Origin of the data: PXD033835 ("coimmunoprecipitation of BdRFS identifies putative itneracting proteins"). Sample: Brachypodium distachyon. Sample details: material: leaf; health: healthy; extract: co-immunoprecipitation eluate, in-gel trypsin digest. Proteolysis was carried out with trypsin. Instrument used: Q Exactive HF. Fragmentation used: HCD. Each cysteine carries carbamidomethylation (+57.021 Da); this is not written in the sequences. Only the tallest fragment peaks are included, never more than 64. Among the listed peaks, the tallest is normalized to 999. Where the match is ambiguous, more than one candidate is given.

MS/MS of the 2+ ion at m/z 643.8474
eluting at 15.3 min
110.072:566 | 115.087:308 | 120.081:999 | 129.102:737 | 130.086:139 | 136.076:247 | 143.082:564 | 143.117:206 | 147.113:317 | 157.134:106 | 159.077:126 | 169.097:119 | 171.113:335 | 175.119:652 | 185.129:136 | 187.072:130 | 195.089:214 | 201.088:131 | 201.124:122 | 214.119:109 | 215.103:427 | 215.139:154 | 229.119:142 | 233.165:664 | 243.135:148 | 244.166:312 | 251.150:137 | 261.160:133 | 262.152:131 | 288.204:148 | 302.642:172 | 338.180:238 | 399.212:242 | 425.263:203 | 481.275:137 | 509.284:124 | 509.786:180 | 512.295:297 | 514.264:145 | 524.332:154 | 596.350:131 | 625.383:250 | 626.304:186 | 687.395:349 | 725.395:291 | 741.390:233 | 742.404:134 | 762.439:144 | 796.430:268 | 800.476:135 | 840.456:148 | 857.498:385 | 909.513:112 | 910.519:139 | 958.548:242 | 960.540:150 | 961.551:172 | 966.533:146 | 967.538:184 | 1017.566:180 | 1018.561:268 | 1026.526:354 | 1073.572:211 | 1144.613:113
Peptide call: AAADTGLYVHLR (0.99)
Mods: none
Elemental formula: C57H91N17O17
Precursor error: +1.8 ppm
Explained intensity: 28%
Bond coverage: 10 of 11
Protein: Beta-galactosidase (LOC100830971, I1H7C1)
Order not shown by the fragments: none
Assigned peaks:
175.119 y_1
288.204 y_2
425.263 y_3
524.332 y_4
687.395 y_5
800.476 y_6
857.498 y_7
958.548 y_8
1073.572 y_9
1144.613 y_10
143.082 b_2
214.119 b_3
115.087 a_2
110.072 imm(H)
136.076 imm(Y)
Apparently also in the isolation window: LRSPAAEALGPTHLLHSR/3 at m/z 642.70, with y_2 262.152, y_3 399.212, y_4 512.295, b_6 596.350, y_5 625.383, b_7 725.395, y_6 762.439, b_8 796.430, b_9 909.513, y_8 960.540, b_10 966.533, y_9 1017.566